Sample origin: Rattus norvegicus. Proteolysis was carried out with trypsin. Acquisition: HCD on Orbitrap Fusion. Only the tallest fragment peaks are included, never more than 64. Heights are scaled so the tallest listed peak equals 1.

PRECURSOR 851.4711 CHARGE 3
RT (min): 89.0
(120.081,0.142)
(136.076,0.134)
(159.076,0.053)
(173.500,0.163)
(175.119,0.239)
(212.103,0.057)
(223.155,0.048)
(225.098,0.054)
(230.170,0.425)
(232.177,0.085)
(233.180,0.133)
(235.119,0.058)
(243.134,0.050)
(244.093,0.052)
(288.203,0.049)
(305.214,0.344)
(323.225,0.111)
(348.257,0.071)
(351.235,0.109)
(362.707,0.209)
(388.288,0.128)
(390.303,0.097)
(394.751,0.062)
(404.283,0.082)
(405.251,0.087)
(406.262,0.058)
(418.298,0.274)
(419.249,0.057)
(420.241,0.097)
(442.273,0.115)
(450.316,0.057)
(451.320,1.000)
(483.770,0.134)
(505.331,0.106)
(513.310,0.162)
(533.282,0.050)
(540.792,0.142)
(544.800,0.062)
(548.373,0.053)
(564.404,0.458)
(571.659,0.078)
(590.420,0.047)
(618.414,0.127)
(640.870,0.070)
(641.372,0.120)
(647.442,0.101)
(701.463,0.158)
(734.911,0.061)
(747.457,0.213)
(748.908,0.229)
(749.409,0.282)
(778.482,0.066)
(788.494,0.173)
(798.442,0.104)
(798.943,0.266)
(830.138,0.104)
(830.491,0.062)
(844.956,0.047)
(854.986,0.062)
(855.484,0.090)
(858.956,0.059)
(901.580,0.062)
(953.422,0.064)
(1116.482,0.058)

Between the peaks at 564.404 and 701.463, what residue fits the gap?
A residue mass of 137.059, that of histidine (H), matches the observed gap of 137.059.

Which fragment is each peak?
m/z 451.320: y1
m/z 564.404: y2
m/z 701.463: y3
m/z 351.235: y3++
m/z 788.494: y4
m/z 394.751: y4++
m/z 901.580: y5
m/z 418.298: b1
m/z 505.331: b2
m/z 618.414: b3
m/z 747.457: b4
m/z 830.491: b5-CH4SO
m/z 390.303: a1
m/z 590.420: a3
m/z 830.138: p-CH4SO+++
m/z 305.214: cleaved tag

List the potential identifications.
(tmtpro)-ISIEM(ox)NGTLEDQLSHLK(tmtpro), confident

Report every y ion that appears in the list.
y1, y2, y3, y4 and y5.

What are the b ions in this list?
b1, b2, b3 and b4.

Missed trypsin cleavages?
The peptide contains none.